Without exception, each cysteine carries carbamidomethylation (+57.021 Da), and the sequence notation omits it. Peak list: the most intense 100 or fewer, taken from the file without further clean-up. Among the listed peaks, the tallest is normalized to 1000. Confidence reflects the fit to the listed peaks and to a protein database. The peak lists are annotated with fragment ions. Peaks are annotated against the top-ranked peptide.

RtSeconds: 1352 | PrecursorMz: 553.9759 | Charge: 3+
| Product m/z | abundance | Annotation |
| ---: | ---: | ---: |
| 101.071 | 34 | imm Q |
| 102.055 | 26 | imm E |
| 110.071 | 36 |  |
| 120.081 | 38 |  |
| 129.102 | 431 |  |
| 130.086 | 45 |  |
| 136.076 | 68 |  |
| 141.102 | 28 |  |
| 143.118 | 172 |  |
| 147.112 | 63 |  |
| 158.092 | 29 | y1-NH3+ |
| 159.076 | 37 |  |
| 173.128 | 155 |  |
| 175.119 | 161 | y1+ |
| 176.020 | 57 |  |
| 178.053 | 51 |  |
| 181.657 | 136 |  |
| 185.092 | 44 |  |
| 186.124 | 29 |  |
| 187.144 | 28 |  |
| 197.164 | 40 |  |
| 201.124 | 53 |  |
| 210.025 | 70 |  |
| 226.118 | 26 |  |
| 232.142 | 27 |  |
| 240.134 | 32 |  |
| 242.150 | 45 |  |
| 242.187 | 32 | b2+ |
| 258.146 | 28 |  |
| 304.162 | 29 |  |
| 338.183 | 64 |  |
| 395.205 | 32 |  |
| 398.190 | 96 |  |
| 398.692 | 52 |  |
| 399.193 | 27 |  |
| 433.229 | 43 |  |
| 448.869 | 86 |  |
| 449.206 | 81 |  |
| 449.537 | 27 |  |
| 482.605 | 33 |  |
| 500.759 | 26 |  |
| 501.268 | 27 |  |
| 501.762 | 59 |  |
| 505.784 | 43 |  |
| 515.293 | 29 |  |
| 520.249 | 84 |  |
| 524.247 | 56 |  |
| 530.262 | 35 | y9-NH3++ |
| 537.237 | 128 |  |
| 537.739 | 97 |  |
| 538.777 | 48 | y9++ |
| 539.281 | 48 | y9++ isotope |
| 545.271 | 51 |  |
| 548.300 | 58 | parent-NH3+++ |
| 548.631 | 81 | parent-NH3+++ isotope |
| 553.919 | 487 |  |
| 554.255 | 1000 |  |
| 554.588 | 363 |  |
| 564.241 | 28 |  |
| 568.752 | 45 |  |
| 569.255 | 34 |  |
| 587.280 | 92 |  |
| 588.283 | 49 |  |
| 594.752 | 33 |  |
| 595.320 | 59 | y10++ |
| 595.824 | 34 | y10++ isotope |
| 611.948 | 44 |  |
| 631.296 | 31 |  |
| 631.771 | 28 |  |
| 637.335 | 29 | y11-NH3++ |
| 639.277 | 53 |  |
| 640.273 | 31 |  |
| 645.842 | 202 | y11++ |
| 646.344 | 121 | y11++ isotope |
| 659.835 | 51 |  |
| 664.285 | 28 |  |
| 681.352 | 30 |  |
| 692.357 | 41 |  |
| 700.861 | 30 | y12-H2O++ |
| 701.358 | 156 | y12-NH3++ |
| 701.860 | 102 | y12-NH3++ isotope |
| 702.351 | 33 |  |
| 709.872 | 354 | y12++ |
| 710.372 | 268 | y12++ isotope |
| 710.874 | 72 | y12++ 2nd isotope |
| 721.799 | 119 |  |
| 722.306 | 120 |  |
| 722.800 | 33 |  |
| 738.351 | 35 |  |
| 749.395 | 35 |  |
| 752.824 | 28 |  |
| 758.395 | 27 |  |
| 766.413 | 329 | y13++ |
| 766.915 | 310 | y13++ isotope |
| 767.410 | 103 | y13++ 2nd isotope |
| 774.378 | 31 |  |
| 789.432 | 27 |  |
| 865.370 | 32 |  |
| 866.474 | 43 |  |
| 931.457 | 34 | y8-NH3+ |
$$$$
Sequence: KLQTLQSENSSLRR - 99%
Modified residues: none
Error: -0.3 ppm
Backbone bonds with an ion: 6 of 13
Protein match: ARF GTPase-activating protein GIT2 (Git2, Q9JLQ2)
Organism: Mus musculus
Precursor neutral mass: 1658.906 Da

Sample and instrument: Sample from Mus musculus. Recorded for this sample: material: keratinocytes; genotype: Cre-inducible TurboID-MAP3K1 transgenic. enzyme=trypsin. Mass spectrometer Orbitrap Eclipse, fragmentation HCD.